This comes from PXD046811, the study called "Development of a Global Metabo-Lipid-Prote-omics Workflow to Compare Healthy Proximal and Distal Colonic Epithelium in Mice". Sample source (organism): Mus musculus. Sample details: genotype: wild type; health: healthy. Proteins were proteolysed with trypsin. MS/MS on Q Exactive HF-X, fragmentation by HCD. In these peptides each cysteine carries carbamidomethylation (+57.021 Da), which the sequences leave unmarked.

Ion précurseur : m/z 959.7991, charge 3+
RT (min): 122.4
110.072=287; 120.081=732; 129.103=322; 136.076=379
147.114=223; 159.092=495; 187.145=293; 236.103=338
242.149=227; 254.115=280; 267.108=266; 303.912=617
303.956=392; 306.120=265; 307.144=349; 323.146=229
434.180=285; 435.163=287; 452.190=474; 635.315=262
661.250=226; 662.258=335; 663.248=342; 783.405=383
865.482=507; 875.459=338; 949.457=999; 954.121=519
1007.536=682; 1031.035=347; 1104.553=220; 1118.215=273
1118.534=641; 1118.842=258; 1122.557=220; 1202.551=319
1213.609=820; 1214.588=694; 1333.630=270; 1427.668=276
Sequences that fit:
1. QGHEPPTFTGWFLAWDPFKWSNTK, probability 90%
PTMs: none
Chemical formula: C139H185N33O35
Precursor mass error: +1.5 ppm
Share of listed intensity explained: 40%
Cleavages seen: 6 of 23
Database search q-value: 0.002
From protein: Villin-1 (Vil1, Q62468)
Protein positions: 700-723
Organism: Mus musculus
Observed mass: 2876.375 Da
Ion assignments:
110.072=287 [H immonium]; 120.081=732 [F immonium]; 129.103=322 [y_1-H2O]; 136.076=379 [?]
147.114=223 [y_1]; 159.092=495 [W immonium]; 187.145=293 [?]; 236.103=338 [?]
242.149=227 [?]; 254.115=280 [?]; 267.108=266 [?]; 303.912=617 [?]
303.956=392 [?]; 306.120=265 [b_3-NH3]; 307.144=349 [?]; 323.146=229 [b_3]
434.180=285 [b_4-H2O]; 435.163=287 [b_4-NH3]; 452.190=474 [b_4]; 635.315=262 [y_5]
661.250=226 [?]; 662.258=335 [?]; 663.248=342 [?]; 783.405=383 [?]
865.482=507 [?]; 875.459=338 [?]; 949.457=999 [?]; 954.121=519 [p-NH3+++]
1007.536=682 [y_8]; 1031.035=347 [?]; 1104.553=220 [y_9-H2O]; 1118.215=273 [?]
1118.534=641 [?]; 1118.842=258 [?]; 1122.557=220 [y_9]; 1202.551=319 [?]
1213.609=820 [y_20++]; 1214.588=694 [?]; 1333.630=270 [?]; 1427.668=276 [?]